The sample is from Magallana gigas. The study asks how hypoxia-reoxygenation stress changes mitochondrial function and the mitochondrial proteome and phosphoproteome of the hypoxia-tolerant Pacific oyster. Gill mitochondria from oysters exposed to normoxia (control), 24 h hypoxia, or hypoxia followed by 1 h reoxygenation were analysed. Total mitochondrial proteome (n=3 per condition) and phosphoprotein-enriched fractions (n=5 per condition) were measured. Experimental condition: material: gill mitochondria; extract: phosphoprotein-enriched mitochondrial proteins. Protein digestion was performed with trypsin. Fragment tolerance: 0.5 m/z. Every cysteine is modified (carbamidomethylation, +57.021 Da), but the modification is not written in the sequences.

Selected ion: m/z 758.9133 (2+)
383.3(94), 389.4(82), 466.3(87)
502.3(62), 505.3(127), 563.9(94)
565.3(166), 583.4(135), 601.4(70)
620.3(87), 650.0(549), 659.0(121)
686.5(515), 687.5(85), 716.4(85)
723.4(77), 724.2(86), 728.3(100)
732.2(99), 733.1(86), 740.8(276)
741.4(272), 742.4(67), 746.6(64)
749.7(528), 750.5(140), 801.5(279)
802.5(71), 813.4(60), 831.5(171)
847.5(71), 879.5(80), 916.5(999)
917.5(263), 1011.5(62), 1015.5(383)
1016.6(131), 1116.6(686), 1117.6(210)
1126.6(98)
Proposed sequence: LSTVTVDDPSLTIR
Conf.: near certain, 99%
Next best: none found
PTMs: none
Chemical formula: C65H113N17O24
Share of listed intensity explained: 70%
From protein: Uncharacterized protein (CGI_10019659, K1PUA3)
Residues: 49-62
Species: Magallana gigas
Precursor neutral mass: 1515.812 Da
Explained peaks: y3 389.4; y6 686.5; y7 801.5; y8 916.5; y10 1116.6; y12^2 659.0; b6 601.4; b7 716.4; b8 831.5; y12-H2O^2 650.0; b4-H2O 383.3; b6-H2O 583.4; b8-H2O 813.4; y9 or b10 1015.5; parent-H2O^2 749.7; y6 13C 687.5; y7 13C 802.5; y8 13C 917.5; y10 13C 1117.6